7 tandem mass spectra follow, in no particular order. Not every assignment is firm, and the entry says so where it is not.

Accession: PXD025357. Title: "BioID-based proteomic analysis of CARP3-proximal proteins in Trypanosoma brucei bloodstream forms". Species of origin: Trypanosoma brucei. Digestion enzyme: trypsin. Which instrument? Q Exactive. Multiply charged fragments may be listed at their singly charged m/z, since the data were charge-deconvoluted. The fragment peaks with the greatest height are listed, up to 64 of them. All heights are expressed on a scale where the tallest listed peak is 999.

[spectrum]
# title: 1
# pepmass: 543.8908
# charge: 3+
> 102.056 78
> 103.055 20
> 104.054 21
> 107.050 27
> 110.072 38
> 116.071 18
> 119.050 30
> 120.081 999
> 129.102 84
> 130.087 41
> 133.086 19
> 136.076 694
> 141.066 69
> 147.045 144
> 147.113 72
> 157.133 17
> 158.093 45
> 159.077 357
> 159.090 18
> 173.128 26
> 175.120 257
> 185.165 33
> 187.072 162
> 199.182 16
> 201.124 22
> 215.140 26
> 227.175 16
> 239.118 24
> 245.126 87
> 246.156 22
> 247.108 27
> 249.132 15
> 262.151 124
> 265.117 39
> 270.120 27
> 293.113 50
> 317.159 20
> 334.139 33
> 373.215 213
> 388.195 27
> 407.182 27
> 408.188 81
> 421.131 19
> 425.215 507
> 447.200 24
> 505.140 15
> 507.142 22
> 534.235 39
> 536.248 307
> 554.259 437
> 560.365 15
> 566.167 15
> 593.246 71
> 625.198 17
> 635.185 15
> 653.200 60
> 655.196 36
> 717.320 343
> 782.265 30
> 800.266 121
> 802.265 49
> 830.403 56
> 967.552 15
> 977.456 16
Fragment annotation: no assignments
Interpretation: not identified

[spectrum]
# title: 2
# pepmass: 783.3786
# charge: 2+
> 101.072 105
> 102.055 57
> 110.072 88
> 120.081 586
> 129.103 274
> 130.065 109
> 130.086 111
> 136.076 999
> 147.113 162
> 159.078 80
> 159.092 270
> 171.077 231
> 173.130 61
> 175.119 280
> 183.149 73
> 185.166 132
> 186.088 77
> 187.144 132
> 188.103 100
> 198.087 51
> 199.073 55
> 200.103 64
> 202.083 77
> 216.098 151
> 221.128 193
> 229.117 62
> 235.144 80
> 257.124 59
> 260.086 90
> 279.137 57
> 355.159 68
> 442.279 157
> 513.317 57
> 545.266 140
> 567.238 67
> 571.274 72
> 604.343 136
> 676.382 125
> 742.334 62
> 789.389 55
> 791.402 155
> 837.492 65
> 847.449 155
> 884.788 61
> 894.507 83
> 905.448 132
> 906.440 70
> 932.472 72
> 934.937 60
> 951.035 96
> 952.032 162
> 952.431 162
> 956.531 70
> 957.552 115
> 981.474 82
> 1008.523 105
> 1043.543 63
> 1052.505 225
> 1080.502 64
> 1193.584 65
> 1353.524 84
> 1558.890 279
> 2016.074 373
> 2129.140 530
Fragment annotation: Imm-Q (101.072) | Imm-E (102.055) | Imm-Y (136.076) | y1 (175.119) | b3 (260.086) | b4-H2O (355.159) | y7 (789.389) | y8 (952.431) | y9 (1080.502) | y10 (1193.584)
Interpretation: DGSILQYLGDAEER
Match confidence: moderate

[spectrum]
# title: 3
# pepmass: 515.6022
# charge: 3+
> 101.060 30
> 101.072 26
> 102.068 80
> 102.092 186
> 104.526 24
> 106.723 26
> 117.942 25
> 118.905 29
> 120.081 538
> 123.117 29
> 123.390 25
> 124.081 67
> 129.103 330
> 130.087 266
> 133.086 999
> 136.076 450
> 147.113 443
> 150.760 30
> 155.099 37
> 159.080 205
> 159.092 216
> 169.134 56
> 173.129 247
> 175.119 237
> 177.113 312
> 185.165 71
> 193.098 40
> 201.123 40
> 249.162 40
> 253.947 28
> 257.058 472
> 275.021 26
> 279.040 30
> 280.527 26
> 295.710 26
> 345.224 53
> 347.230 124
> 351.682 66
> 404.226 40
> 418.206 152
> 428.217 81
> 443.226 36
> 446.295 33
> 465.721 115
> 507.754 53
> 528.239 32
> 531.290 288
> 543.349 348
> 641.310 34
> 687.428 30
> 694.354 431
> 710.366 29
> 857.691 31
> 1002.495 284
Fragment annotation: no assignments
Interpretation: unknown

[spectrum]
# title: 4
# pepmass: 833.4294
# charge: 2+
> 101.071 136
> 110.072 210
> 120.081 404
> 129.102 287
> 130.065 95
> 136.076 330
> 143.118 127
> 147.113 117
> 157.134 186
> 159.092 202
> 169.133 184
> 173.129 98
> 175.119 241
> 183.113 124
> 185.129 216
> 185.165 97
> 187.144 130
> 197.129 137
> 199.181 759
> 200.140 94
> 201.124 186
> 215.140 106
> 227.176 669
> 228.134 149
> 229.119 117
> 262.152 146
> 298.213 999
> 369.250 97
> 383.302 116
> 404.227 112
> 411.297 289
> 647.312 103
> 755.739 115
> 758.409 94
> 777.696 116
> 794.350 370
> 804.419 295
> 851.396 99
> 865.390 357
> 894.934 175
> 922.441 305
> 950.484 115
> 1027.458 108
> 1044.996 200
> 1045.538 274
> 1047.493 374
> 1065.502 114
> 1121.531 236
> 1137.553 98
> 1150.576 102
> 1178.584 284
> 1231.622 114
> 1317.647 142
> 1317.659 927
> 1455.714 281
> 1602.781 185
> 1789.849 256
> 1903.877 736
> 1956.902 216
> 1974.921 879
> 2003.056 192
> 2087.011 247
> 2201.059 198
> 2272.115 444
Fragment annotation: no assignments
Interpretation: unassigned

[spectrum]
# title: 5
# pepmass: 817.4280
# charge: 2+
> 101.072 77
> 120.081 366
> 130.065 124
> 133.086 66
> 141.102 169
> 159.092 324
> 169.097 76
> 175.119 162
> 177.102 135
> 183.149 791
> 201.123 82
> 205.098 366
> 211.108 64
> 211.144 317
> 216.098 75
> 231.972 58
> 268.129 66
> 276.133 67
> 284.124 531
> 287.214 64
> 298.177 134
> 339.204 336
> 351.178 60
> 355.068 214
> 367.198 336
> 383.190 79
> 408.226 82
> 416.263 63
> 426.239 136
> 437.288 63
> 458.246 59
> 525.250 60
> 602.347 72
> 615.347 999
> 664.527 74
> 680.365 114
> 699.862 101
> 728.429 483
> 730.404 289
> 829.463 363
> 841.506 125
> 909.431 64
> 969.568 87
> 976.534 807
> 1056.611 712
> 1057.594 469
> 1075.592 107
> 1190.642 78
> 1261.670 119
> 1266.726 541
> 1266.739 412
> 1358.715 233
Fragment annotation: no assignments
Interpretation: unknown

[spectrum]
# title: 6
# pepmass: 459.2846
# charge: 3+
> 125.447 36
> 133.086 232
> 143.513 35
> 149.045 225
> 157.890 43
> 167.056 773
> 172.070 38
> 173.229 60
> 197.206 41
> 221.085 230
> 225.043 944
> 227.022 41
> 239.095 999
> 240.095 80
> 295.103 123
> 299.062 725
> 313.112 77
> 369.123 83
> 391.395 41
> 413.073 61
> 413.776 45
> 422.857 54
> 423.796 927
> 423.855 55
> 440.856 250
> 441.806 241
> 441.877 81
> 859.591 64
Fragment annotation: no assignments
Interpretation: not identified

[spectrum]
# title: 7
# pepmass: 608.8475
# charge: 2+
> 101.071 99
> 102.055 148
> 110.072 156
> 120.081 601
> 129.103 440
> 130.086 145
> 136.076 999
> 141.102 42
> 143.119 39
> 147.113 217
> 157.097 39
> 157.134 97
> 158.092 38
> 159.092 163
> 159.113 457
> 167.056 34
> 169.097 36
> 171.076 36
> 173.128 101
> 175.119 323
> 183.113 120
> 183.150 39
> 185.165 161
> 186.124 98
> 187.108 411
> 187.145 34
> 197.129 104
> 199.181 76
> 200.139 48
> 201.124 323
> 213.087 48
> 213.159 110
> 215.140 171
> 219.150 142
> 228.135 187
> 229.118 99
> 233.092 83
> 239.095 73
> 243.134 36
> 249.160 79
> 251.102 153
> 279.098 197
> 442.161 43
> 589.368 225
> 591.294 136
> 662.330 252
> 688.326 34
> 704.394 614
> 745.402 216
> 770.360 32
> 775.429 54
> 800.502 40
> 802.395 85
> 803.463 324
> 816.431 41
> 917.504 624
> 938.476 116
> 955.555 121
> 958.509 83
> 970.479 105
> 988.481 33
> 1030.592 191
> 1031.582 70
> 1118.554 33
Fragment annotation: y1-NH3 (158.092) | a2 (159.113) | b2-H2O (169.097) | y1 (175.119) | b2 (187.108) | y5 (589.368) | y6 (704.394) | y7 (803.463) | y8 (917.504) | y9 (1030.592)
Interpretation: SVINVDSTLLR
Match confidence: strong
PTMs: none
Mass error: -1.5 ppm
Species: Trypanosoma brucei